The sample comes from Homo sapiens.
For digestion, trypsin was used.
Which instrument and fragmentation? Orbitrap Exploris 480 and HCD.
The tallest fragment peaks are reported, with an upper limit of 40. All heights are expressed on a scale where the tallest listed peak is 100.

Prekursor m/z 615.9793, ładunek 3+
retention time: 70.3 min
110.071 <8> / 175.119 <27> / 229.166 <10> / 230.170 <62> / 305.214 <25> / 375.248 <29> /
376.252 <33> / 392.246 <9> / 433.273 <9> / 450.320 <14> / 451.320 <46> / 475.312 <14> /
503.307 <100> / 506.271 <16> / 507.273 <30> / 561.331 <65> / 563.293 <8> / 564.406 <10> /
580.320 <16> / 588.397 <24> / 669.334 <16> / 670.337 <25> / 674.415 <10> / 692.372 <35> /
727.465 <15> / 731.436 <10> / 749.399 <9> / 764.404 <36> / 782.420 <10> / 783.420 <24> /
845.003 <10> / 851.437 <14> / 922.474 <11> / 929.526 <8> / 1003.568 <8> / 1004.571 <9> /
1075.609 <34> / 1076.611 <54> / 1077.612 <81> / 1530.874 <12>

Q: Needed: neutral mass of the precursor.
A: M = (m/z − 1.00728) × 3 = 1844.916 Da.

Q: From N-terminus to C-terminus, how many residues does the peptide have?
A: 16 amino acid residues.

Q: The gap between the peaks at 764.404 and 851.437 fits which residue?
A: Difference 87.033, in line with serine (S) (residue mass 87.032).

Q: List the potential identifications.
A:
#1 (+304.21)-AGQMMTASPSPGPGPR: 0.99

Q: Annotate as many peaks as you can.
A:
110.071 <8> unknown / 175.119 <27> y1 / 229.166 <10> unknown / 230.170 <62> unknown / 305.214 <25> tag ion / 375.248 <29> unknown /
376.252 <33> b1 / 392.246 <9> unknown / 433.273 <9> b2 / 450.320 <14> unknown / 451.320 <46> unknown / 475.312 <14> unknown /
503.307 <100> unknown / 506.271 <16> unknown / 507.273 <30> unknown / 561.331 <65> b3 / 563.293 <8> y6-NH3 / 564.406 <10> unknown /
580.320 <16> y6 / 588.397 <24> unknown / 669.334 <16> unknown / 670.337 <25> unknown / 674.415 <10> unknown / 692.372 <35> b4 /
727.465 <15> unknown / 731.436 <10> unknown / 749.399 <9> unknown / 764.404 <36> y8 / 782.420 <10> unknown / 783.420 <24> unknown /
845.003 <10> unknown / 851.437 <14> y9 / 922.474 <11> y10 / 929.526 <8> unknown / 1003.568 <8> unknown / 1004.571 <9> unknown /
1075.609 <34> unknown / 1076.611 <54> unknown / 1077.612 <81> unknown / 1530.874 <12> unknown

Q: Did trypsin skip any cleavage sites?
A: Zero.

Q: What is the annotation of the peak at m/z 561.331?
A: Peak at m/z 561.331, assigned b3: the first 3 residues (AGQ), charge 1+.